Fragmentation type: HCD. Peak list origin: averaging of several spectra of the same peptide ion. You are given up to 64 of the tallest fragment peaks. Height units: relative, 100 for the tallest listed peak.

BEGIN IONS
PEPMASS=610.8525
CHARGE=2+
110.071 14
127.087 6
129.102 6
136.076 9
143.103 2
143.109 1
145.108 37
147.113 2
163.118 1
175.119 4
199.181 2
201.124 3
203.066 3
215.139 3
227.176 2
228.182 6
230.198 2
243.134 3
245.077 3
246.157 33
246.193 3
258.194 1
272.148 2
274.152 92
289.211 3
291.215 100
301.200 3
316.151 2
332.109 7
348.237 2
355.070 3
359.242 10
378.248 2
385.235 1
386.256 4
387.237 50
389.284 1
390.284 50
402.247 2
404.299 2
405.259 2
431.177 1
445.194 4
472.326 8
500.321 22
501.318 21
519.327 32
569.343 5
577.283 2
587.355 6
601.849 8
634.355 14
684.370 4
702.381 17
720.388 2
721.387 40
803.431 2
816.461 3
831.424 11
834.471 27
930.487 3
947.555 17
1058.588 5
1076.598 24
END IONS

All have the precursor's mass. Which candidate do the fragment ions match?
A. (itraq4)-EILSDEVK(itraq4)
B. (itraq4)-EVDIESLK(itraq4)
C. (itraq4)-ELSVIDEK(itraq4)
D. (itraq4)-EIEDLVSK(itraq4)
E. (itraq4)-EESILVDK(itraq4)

A. b and y ions with a match: 14 for A, 5 for B, 6 for C, 7 for D and 4 for E.

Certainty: near certain
Matched peaks:
cleaved tag: 145.108
internal IL-CO: 199.181
internal LS: 201.124
internal SD: 203.066
internal IL: 227.176
internal DE: 245.077
a1: 246.157
b1: 274.152
y1: 291.215
internal LSD: 316.151
internal SDE: 332.109
a2: 359.242
b2: 387.237
y2: 390.284
internal SDEV: 431.177
internal LSDE: 445.194
a3: 472.326
b3: 500.321
y3-H2O: 501.318
y3: 519.327
b4-H2O: 569.343
b4: 587.355
precursor-H2O(2+): 601.849
y4: 634.355
b5-H2O: 684.370
b5: 702.381
y5: 721.387
a6: 803.431
y6-H2O: 816.461
b6: 831.424
y6: 834.471
b7: 930.487
y7: 947.555